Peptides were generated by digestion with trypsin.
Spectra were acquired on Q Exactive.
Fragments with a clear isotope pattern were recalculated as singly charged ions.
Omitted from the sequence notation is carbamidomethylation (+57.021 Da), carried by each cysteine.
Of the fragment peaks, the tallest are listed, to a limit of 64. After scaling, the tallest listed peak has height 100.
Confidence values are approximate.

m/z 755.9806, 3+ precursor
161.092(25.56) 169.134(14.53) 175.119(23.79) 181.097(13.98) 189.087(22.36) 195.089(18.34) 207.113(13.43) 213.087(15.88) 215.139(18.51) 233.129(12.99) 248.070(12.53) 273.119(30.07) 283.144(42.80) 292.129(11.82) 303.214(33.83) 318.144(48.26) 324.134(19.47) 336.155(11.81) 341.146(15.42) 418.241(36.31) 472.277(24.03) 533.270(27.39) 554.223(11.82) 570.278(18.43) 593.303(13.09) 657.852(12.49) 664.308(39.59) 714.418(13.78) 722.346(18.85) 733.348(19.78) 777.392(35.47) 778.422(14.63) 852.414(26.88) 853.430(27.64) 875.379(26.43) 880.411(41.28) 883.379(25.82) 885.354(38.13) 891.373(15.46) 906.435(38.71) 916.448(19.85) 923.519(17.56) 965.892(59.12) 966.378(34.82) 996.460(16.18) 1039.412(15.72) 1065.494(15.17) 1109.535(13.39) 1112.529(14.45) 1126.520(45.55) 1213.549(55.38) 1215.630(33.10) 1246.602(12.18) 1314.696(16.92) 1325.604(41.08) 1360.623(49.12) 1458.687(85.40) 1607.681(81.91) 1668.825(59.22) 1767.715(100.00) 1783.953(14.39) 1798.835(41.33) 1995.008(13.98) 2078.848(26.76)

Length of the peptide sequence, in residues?
It has 18 residues.

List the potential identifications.
TSFYCSCFSGYELMDDRK
Est. probability: 99%

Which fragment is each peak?
303.214 is y2 +RK | 418.241 is y3 +D | 533.270 is y4 +D | 664.308 is y5 +M | 777.392 is y6 +L | 906.435 is y7 +E | 1126.520 is y9 +GY | 1213.549 is y10 +S | 1360.623 is y11 +F | 1607.681 is y13 +SC | 1767.715 is y14 +C | 965.892 is y15++ +Y | 189.087 is b2 +TS | 336.155 is b3 +F | 318.144 is b3-H2O | 161.092 is a2 | 248.070 is int(CS) | 292.129 is int(FSG)

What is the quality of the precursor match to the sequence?
Calculation gives m/z 755.9798, hence an error of +1.0 ppm.

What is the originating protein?
EGF-like domain-containing protein (NEMVEDRAFT_v1g96560, A7RXB8), residues 309 to 326.

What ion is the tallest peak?
For m/z 1767.715, the assignment is y14: the last 14 residues (CSCFSGYELMDDRK), charge 1+.

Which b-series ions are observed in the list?
b2 and b3.